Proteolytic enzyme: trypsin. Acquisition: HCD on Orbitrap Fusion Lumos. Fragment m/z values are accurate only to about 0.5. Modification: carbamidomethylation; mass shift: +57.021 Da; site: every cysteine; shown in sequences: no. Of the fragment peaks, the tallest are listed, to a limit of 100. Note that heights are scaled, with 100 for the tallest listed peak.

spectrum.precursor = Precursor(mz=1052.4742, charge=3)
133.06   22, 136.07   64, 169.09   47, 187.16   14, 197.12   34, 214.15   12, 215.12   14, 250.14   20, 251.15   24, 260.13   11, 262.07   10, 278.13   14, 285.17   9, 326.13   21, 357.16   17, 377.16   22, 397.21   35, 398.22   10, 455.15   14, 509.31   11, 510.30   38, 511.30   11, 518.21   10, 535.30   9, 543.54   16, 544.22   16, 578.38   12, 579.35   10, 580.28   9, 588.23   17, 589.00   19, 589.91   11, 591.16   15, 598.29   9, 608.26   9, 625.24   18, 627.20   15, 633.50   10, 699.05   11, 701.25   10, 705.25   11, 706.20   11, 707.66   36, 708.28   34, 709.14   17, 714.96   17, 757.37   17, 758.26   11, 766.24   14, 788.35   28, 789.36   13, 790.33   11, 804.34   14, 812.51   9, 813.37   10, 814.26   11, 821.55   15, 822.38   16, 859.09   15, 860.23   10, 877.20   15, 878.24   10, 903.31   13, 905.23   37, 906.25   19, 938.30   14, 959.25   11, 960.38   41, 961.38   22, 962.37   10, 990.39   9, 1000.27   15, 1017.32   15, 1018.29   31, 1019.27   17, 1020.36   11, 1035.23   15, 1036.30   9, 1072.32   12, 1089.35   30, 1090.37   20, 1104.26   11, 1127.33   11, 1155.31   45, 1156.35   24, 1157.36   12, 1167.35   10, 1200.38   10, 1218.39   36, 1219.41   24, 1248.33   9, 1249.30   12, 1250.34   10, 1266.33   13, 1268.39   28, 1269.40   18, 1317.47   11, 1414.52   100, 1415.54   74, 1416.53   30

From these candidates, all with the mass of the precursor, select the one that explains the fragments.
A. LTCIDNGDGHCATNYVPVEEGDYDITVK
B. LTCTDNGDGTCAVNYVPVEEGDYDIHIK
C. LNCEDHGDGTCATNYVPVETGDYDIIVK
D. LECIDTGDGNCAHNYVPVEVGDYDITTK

The answer is B, LTCTDNGDGTCAVNYVPVEEGDYDIHIK. The number of matched b and y ions is 4 for A, 19 for B, 0 for C and 3 for D.

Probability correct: 99%
Fragment assignments: 136.07: imm(Y), 197.12: b2-H2O, 215.12: b2, 260.13: y2, 397.21: y3, 398.22: y3 isotope, 510.30: y4, 511.30: y4 isotope, 591.16: b5, 608.26: y5-NH3, 625.24: y5, 705.25: b6, 707.66: y18^3+ or y12^2+, 757.37: y13^2+, 788.35: y6, 789.36: y6 isotope, 877.20: b8, 878.24: b8 isotope, 903.31: y7, 960.38: y8, 961.38: y8 isotope, 1017.32: b10-H2O, 1018.29: b10-NH3, 1019.27: b10-NH3 isotope, 1035.23: b10, 1036.30: b10 isotope, 1089.35: y9, 1090.37: y9 isotope, 1167.35: a11, 1218.39: y10, 1219.41: y10 isotope, 1248.33: b12-H2O, 1317.47: y11, 1414.52: y12, 1415.54: y12 isotope